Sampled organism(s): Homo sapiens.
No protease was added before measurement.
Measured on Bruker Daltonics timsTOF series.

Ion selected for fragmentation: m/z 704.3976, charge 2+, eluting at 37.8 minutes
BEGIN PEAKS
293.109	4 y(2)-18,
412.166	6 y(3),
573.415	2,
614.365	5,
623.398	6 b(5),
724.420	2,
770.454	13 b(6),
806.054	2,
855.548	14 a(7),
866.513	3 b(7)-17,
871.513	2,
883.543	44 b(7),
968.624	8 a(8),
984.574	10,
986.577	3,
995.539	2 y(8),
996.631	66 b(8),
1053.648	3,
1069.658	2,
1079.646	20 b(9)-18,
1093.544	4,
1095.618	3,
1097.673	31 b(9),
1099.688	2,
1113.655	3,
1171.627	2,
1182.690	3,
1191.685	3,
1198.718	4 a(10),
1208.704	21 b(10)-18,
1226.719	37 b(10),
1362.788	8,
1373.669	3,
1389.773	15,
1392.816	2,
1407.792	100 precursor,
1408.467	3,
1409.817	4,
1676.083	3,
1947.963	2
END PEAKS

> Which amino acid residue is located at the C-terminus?
The residue is tyrosine (Y).

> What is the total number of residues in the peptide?
11 residues long.

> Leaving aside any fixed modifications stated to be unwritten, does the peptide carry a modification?
No modification to report.

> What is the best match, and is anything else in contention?
KQRPIFIITEY (very high, 99%)

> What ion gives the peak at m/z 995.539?
The peak at m/z 995.539 is the ion y(8), which here means the last 8 residues (PIFIITEY), charge 1+.

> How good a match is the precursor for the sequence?
Against the calculated m/z of 704.4034, the error is -8.2 ppm.